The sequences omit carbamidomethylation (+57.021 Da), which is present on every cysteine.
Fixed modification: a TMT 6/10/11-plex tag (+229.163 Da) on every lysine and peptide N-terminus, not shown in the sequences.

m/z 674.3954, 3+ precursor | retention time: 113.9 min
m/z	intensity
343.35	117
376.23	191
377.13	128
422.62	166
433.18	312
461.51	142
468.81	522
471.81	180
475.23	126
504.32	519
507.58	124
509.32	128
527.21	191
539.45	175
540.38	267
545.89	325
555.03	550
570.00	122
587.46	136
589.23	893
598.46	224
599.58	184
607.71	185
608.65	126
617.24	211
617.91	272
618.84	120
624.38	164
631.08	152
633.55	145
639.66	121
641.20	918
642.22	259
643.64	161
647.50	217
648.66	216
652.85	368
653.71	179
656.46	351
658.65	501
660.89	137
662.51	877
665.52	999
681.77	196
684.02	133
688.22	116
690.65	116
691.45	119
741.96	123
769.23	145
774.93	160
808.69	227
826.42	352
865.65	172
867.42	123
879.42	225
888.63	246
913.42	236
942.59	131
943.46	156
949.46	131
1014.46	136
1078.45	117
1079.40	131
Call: LLAPALGAATSGQPANLAR, probability 0.99
Modifications: only the fixed ones; Molecular formula: C86[13C]4H154N25[15N]O26; Precursor error: +0.6 ppm; Explained intensity: 35%; Bond coverage: 9 of 18; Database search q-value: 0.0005; Protein match: Uncharacterized protein (PAPYR_5129, A0ABQ8UIL5); Neutral mass: 2020.164 Da
Labelled peaks:
mz,ion
641.20,y(6)
589.23,b(11)-18^2+
555.03,b(10)^2+
504.32,b(9)^2+
826.42,y(8)
545.89,b(10)-18^2+
642.22,y(6) iso1
888.63,b(17)^2+
913.42,y(9)
598.46,b(11)^2+ or y(13)-18^2+
527.21,b(3) or y(5)-17
865.65,b(7)
624.38,b(4)
769.23,y(7)
1014.46,y(10)
509.32,b(3)-18
343.35,b(1)

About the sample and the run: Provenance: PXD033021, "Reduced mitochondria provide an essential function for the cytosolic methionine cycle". This sample is of Paratrimastix pyriformis origin. Experimental condition: material: cells; tmt channels: differential centrifugation subcellular fractions (LOPIT). The protein sample was treated with trypsin for digestion. MS instrument: Orbitrap Fusion | fragmentation: CID. Fragment m/z values are accurate only to about 0.5.